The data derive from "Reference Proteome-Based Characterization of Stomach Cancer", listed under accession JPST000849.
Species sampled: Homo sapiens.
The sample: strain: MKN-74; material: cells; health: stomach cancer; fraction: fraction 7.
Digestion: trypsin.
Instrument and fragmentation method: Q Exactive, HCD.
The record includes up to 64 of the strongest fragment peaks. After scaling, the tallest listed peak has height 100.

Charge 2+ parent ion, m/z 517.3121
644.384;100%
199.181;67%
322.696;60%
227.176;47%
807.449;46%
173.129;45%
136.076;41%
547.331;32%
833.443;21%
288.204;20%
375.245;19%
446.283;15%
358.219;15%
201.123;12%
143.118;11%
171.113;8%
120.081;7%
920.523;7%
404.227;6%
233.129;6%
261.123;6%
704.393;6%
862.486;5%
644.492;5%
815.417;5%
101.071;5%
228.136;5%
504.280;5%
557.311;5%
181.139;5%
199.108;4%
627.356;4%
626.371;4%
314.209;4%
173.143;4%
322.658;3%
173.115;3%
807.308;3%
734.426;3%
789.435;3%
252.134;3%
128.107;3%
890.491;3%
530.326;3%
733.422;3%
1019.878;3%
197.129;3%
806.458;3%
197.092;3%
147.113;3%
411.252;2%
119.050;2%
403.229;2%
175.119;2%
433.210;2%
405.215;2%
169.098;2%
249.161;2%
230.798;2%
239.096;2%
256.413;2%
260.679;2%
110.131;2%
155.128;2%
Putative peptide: IIYPTAPPR[+6.0201]
Reliability: firm, 99%
Calculated monoisotopic mass: 1032.6063 Da
Precursor mass error: +3.2 ppm
Intensity explained: 68%
Cleavages seen: 6 of 8
Protein's organism: Homo sapiens
Observed mass: 1032.610 Da
Residues whose order the peaks leave open: none
Fragment matches:
y(6): 644.384
a(2): 199.181
y(6)++: 322.696
b(2): 227.176
y(7): 807.449
imm(Y): 136.076
y(5): 547.331
y(3): 375.245
y(4): 446.283
y(3)-NH3: 358.219
int(PT-CO): 171.113
y(7)++: 404.227
int(YP-CO): 233.129
int(YP): 261.123
y(1): 181.139
int(PT): 199.108
y(6)-NH3: 627.356
y(6)-H2O: 626.371
y(7)-H2O: 789.435
int(YPTA): 433.210
int(AP): 169.098